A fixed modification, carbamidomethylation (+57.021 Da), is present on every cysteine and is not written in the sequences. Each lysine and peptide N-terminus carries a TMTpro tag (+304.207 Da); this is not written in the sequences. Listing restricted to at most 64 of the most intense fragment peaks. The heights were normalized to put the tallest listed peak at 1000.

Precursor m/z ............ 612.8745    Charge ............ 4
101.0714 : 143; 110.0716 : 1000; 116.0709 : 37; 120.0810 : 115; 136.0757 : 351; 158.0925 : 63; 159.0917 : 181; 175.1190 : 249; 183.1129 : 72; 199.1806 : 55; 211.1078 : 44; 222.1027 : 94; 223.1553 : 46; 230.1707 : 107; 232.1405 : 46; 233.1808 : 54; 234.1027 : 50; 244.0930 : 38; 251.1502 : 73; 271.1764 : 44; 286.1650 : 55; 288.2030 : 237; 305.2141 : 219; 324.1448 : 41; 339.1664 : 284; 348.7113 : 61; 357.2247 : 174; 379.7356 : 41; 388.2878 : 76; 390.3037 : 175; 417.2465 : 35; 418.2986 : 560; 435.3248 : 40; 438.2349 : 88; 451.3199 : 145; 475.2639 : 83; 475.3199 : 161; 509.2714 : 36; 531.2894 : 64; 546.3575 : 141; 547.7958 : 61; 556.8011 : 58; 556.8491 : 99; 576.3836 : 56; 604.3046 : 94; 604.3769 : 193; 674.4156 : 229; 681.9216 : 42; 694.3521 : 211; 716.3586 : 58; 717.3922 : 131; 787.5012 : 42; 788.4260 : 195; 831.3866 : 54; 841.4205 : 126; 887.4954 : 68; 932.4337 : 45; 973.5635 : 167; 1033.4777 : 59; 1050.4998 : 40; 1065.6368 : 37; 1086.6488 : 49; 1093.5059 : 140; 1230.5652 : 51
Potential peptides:
1) LGAQLADLHLDNKK 99%
Error: +0.3 ppm
Bond coverage: 9 of 13
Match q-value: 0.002
Observed mass: 2447.469 Da
Order not fixed by the main ion series: A6-D7, H9-L10, D11-K13
Matched peaks: 451.3199 (y1); 556.8491 (y4++); 681.9216 (y6++); 418.2986 (b1); 475.3199 (b2); 546.3575 (b3); 674.4156 (b4); 787.5012 (b5); 973.5635 (b7); 1086.6488 (b8); 390.3037 (a1); 101.0714 (immonium Q); 110.0716 (immonium H); 305.2141 (tag ion)

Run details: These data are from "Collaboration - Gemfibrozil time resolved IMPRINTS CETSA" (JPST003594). This sample is of Homo sapiens origin. Experimental condition: strain: PC3; fraction: 17. The enzyme used for digestion was trypsin. Setup: Q Exactive, HCD.